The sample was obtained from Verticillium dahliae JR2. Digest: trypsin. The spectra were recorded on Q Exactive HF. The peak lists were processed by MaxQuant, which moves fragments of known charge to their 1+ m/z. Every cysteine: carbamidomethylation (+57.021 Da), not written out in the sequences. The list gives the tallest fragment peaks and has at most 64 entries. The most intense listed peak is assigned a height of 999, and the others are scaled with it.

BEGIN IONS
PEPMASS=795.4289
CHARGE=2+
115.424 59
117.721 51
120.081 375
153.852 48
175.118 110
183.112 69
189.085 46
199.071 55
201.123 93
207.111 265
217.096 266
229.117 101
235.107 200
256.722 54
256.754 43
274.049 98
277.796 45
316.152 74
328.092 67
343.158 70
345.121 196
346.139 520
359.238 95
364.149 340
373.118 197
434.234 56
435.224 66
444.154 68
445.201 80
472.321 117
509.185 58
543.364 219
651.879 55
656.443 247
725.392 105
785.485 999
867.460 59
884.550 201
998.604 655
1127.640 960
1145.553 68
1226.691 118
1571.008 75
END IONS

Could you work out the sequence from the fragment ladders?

The neutral mass of the precursor (m/z 795.4289, 2+) is 1588.843 Da.

Here is the y series, read from the C-terminus and starting from water plus a proton (19.018):
y1 175.118: +156.100 = R
y3 359.238: +184.120 = a gap, perhaps A + L/I
y4 472.321: +113.083 = L/I
y5 543.364: +71.043 = A
y6 656.443: +113.079 = L/I
y7 785.485: +129.042 = E
y8 884.550: +99.065 = V
y9 998.604: +114.054 = N
y10 1127.640: +129.036 = E
y11 1226.691: +99.051 = V
Delta (MH+ - last y): 363.16 = a gap (residues unknown)

The b series is read from the N-terminus and starts from a proton (1.007):
b2 235.107: +234.100 = a gap, perhaps A + Y, or F + S, or H + P
b3 364.149: +129.042 = E

Putting the steps together: [gap 234.100]EVENVELAL[gap 184.120]R. This is not a full sequence. L = Leu or Ile.

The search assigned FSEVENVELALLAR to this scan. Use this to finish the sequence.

- FS: calculated 234.100, observed 234.100
- LA: calculated 184.121, observed 184.120
The peptide's calculated mass is 1588.846 Da.

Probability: 99%
Ions assigned: 120.08 -> imm(F) | 175.12 -> y1 | 201.12 -> internal-EV-CO | 207.11 -> a2 | 217.10 -> b2-H2O | 229.12 -> internal-EV | 235.11 -> b2 | 316.15 -> internal-SEV | 343.16 -> internal-VEN | 346.14 -> b3-H2O | 359.24 -> y3 | 364.15 -> b3 | 445.20 -> b4-H2O | 472.32 -> y4 | 543.36 -> y5 | 656.44 -> y6 | 785.49 -> y7 | 884.55 -> y8 | 998.60 -> y9 | 1127.64 -> y10 | 1226.69 -> y11